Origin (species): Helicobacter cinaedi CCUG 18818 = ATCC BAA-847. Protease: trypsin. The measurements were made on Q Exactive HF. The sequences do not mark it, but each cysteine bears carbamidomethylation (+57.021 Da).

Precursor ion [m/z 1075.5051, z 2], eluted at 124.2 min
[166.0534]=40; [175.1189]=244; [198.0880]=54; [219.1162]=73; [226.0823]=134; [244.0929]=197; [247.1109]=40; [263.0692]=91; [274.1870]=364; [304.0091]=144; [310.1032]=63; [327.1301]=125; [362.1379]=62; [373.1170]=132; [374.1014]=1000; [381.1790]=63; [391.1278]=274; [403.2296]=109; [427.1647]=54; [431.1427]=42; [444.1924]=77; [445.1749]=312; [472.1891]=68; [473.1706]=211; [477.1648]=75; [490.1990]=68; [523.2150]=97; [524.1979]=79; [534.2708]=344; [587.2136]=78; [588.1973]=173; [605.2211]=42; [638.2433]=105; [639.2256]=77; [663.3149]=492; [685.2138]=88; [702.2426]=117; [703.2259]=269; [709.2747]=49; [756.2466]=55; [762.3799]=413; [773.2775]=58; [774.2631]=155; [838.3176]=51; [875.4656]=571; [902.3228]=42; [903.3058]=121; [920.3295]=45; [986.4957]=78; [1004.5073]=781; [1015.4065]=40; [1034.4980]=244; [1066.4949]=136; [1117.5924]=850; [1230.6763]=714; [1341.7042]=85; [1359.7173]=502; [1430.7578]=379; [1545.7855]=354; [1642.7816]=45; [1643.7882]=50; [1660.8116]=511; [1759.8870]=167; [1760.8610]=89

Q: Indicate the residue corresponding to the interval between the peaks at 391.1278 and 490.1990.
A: Gap 99.0712: valine (V), residue mass 99.0684.

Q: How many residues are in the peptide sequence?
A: Number of residues: 18.

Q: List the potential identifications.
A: {"QDM[Oxidation]VDDAELLELVEMEVR": "very high"}

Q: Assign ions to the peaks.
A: 175.1189 y1, 274.1870 y2, 403.2296 y3, 534.2708 y4, 663.3149 y5, 762.3799 y6, 875.4656 y7, 1004.5073 y8, 1117.5924 y9, 1230.6763 y10, 1359.7173 y11, 1430.7578 y12, 1545.7855 y13, 1660.8116 y14, 1759.8870 y15, 244.0929 b2, 391.1278 b3, 490.1990 b4, 605.2211 b5, 920.3295 b8, 986.4957 y8-H2O, 1341.7042 y11-H2O, 1643.7882 y14-NH3, 226.0823 b2-H2O, 327.1301 b3-CH4SO, 373.1170 b3-H2O, 374.1014 b3-NH3, 472.1891 b4-H2O, 473.1706 b4-NH3, 587.2136 b5-H2O, 588.1973 b5-NH3, 702.2426 b6-H2O, 703.2259 b6-NH3, 773.2775 b7-H2O, 774.2631 b7-NH3, 902.3228 b8-H2O, 903.3058 b8-NH3, 1015.4065 b9-H2O, 1066.4949 precursor-H2O++, 219.1162 internal M[Oxidation]V-CO, 247.1109 internal M[Oxidation]V, 263.0692 internal DM[Oxidation], 362.1379 internal DM[Oxidation]V, 431.1427 internal DDAE, 477.1648 internal DM[Oxidation]VD

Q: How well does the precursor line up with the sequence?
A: Error in ppm: +1.7 (calculated m/z 1075.5032).

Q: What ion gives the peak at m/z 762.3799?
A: At m/z 762.3799: y6, corresponding to the last 6 residues (VEMEVR), charge 1+.

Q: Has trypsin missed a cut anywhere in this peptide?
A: There are none.